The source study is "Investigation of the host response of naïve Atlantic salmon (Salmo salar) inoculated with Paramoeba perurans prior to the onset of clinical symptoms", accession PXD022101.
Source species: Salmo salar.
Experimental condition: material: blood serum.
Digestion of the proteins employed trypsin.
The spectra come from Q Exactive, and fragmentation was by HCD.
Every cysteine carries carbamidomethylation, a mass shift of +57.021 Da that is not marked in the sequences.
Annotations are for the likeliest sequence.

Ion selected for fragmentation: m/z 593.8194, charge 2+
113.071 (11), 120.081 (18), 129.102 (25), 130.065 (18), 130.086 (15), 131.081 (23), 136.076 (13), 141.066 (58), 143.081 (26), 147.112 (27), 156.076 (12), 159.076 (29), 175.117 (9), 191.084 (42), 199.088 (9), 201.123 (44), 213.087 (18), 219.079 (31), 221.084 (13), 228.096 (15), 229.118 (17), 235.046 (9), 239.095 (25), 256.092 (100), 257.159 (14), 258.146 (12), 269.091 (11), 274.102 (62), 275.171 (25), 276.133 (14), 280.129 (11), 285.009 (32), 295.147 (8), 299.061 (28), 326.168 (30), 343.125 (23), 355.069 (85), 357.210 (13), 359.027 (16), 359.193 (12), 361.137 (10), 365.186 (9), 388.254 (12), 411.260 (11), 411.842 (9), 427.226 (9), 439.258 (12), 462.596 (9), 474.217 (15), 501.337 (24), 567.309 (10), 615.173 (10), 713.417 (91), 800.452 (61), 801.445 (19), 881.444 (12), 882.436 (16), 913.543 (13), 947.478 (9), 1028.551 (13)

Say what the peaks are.
256.09,b3-H2O
713.42,y6
274.10,b3
800.45,y7
141.07,b2-H2O
201.12,int. LS
326.17,int. PDL
159.08,b2
147.11,y1
275.17,y2
129.10,y1-H2O
501.34,y4
131.08,a2
213.09,int. PD
229.12,int. DL
130.09,y1-NH3
474.22,b5
257.16,y2-H2O
1028.55,y9
357.21,y6^2
913.54,y8
388.25,y3
258.15,y2-NH3
567.31,int. PDLLQ

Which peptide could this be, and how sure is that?
GTDLSPDLLQK
Estimated confidence: very strong
Next best: none found

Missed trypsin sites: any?
Missed cleavages: none.